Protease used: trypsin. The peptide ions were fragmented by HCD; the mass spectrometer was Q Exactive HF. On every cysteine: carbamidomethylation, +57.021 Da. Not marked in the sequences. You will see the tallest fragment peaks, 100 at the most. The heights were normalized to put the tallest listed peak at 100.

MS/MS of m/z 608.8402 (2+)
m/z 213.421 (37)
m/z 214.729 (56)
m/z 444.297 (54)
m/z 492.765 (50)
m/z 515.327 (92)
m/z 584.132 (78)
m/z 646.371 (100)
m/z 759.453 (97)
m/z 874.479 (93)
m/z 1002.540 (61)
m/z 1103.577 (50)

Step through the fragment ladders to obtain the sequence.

The precursor sits at m/z 608.8402 with charge 2+, so the neutral mass is 1215.666 Da.

y ladder from the C-terminus, baseline water + proton = 19.018:
y(n) 444.297: +425.279 = unidentified residues
y(n) 515.327: +71.030 = A
y(n) 646.371: +131.044 = M
y(n) 759.453: +113.082 = L/I
y(n) 874.479: +115.026 = D
y(n) 1002.540: +128.061 = Q
y(n) 1103.577: +101.037 = T
Whole peptide (MH+) minus the last y ion: 113.10 = L/I

Sequence with mass gaps: LTQDLMA[gap 425.279]. L is written for L/I.

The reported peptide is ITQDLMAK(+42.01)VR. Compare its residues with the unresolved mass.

425.279 Da is K(+42.01)VR, whose residues add up to 425.275.
Whole peptide: calculated 1215.665 Da, measured 1215.666.

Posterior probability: 99%
Labelled peaks:
y3	444.30
y8-H2O^2	492.77
y4	515.33
y5	646.37
y6	759.45
y7	874.48
y8	1002.54
y9	1103.58